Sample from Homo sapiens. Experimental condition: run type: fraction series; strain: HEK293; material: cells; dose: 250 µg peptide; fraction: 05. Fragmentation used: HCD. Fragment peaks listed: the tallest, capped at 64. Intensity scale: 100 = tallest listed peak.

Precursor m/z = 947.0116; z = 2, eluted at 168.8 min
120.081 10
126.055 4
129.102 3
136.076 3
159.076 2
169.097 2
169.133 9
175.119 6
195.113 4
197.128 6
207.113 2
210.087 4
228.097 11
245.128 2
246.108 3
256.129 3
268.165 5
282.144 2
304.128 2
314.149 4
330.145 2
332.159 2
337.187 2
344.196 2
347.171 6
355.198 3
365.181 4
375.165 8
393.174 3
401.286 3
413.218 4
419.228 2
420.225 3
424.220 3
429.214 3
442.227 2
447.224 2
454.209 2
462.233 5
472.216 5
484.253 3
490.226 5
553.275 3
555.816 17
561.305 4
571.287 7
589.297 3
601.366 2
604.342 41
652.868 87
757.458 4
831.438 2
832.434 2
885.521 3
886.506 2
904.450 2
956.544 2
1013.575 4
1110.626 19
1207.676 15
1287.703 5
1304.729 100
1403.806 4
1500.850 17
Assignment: ASSFPVPPPGAQGVAELLR (prob. 0.99)
PTMs: none; Molecular formula: C86H137N23O25; Calculated mass: 1892.0156 Da; Mass error: -3.7 ppm; Cleavages seen: 14 of 18; Residues whose order the peaks leave open: A1-S2, G13-V14, A15-E16
Fragment ions: 120.081 imm(F); 159.076 b2; 169.133 internal PV-CO; 175.119 y1; 195.113 internal PP; 197.128 internal PV; 228.097 b3-H2O; 245.128 internal FP; 246.108 b3; 314.149 internal SFP-H2O; 332.159 internal SFP; 344.196 internal FPV; 365.181 a4; 375.165 b4-H2O; 393.174 b4; 401.286 y3; 420.225 internal PPPGA; 462.233 a5; 472.216 b5-H2O; 490.226 b5; 555.816 y11 2+; 561.305 a6; 571.287 b6-H2O; 589.297 b6; 601.366 y5; 604.342 y12 2+; 652.868 y13 2+; 757.458 y7; 885.521 y8; 956.544 y9; 1013.575 y10; 1110.626 y11; 1207.676 y12; 1287.703 y13-NH3; 1304.729 y13; 1403.806 y14; 1500.850 y15